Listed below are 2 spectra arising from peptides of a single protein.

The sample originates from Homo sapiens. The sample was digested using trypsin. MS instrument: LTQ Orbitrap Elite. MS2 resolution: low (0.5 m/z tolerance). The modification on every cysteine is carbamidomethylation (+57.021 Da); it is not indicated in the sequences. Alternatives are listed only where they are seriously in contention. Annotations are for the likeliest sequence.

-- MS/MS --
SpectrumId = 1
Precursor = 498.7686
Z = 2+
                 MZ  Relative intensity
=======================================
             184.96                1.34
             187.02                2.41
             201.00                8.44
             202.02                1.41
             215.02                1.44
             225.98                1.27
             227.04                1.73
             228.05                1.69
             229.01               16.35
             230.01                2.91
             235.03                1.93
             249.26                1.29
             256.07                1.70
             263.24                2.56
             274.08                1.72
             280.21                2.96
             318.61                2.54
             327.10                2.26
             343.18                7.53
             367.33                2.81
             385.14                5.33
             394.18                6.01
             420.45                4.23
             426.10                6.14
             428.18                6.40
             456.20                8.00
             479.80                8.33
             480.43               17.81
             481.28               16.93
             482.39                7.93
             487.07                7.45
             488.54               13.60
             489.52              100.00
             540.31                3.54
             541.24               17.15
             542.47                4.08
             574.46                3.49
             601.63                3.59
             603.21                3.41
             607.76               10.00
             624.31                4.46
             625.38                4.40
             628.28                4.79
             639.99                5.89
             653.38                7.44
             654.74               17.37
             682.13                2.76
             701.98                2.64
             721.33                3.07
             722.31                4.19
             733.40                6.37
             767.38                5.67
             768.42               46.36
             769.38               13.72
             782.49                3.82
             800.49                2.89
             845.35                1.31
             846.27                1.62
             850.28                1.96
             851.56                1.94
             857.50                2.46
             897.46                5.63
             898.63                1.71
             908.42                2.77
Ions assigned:
280.21  y2
394.18  y3
541.24  y4
768.42  y6
897.46  y7
229.01  b2
343.18  b3
456.20  b4
603.21  b5
201.00  a2
428.18  a4
489.52  precursor-H2O++
769.38  y6 isotope
898.63  y7 isotope
Top candidate: VENLFNEK[+4.0251], probability 99%

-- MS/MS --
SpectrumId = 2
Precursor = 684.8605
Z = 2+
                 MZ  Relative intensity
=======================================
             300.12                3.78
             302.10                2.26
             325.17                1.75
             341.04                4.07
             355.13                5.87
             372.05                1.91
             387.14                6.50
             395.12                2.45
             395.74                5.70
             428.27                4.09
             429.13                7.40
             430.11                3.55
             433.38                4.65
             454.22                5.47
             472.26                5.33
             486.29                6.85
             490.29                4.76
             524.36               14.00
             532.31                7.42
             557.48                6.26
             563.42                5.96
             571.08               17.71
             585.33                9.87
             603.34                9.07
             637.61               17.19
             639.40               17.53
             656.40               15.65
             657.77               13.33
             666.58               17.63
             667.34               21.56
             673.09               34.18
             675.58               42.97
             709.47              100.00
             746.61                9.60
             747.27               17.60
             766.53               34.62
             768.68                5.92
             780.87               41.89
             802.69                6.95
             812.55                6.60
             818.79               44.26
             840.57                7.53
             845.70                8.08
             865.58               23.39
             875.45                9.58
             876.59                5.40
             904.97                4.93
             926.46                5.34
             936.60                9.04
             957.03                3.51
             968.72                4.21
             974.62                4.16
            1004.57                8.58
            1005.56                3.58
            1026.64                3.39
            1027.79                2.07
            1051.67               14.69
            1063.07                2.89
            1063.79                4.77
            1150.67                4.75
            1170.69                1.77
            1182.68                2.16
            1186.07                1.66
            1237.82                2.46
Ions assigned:
524.36  y4
637.61  y5
766.53  y6
865.58  y7
936.60  y8
1051.67  y9
1150.67  y10
1237.82  y11
603.34  b6
974.62  b9
300.12  b3-H2O
486.29  b5-H2O
585.33  b6-H2O
1170.69  b11-H2O
675.58  precursor-H2O++
Top candidate: MSVDAVEIETLR[+6.0201], probability 99%

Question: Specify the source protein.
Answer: General transcription factor II-I (GTF2I, P78347).

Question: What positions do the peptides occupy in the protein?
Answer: MSVDAVEIETLR (102-113), VENLFNEK (737-744).

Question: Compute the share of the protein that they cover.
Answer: covered=20; length=998 residues; coverage=2%